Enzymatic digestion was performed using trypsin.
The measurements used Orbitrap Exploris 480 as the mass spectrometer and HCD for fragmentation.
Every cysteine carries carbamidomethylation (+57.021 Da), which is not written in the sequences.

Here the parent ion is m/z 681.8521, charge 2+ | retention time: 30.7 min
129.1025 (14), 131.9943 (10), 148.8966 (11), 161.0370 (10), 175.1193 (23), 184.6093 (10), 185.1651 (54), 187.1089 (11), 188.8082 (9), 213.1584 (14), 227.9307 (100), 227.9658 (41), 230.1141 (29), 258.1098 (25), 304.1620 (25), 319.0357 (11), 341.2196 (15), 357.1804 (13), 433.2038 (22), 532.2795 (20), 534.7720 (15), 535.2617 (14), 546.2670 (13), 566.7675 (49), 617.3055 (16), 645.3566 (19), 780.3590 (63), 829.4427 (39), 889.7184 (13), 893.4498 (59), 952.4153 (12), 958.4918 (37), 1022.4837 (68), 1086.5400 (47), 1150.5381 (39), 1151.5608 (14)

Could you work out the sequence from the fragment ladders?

Taking the precursor at m/z 681.8521 with its charge of 2+, we get a neutral mass of 1361.690 Da.

In the y series, reading runs from the C-terminus and begins at water plus a proton (19.018):
y1 175.1193: +156.1015 = R
y2 304.1620: +129.0427 = E
y3 433.2038: +129.0418 = E
y4 532.2795: +99.0757 = V
y5 645.3566: +113.0771 = L/I
y7 893.4498: +248.0932 = a gap that may be M(+15.99) + T (this step gives no order)
y8 1022.4837: +129.0339 = E
y9 1150.5381: +128.0544 = Q
Remaining mass between the last y ion and MH+: 212.16 = a gap that may be L/I + V (this step gives no order)

b ladder (N-terminus first), start = proton (1.007):
b2 213.1584: +212.1511 = a gap that may be L/I + V (this step gives no order)
b3 341.2196: +128.0612 = Q

The steps fix {212.1511}QE{248.0932}LVEER, where a mass stands for residues that they leave open. Read L as L or I.

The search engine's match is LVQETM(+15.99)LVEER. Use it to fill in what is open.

212.1511: LV, 212.152 by calculation
248.0932: TM(+15.99), 248.083 by calculation
The peptide's calculated mass is 1361.686 Da.

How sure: 99%
Matched peaks: 175.1193: y1, 185.1651: a2, 213.1584: b2, 230.1141: int. QE-CO, 258.1098: int. QE, 304.1620: y2, 341.2196: b3, 357.1804: int. VQE, 433.2038: y3, 532.2795: y4, 566.7675: y9-H2O 2+, 645.3566: y5, 829.4427: y7-CH4SO, 893.4498: y7, 958.4918: y8-CH4SO, 1022.4837: y8, 1086.5400: y9-CH4SO, 1150.5381: y9